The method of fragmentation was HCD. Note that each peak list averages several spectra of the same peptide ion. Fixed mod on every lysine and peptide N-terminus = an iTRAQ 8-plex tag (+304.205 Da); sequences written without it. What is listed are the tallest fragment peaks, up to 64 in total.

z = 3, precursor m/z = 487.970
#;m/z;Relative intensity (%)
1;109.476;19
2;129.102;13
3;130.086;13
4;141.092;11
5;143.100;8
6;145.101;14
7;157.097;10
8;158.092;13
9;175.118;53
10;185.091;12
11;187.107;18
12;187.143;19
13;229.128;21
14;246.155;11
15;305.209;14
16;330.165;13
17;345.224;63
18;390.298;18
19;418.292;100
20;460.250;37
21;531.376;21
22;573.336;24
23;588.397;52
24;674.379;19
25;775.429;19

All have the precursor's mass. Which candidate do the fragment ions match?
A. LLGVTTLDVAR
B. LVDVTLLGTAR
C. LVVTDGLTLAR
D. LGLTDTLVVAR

The answer is LLGVTTLDVAR, option A.

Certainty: 0.99
Assigned peaks: 129.102 [GV-28 internal] | 157.097 [GV internal] | 158.092 [y1-17] | 175.118 [y1] | 229.128 [y2-17] | 246.155 [y2] | 305.209 [intact tag] | 330.165 [TLD internal] | 345.224 [y3] | 390.298 [a1] | 418.292 [b1] | 460.250 [y4] | 531.376 [b2] | 573.336 [y5] | 588.397 [b3] | 674.379 [y6] | 775.429 [y7]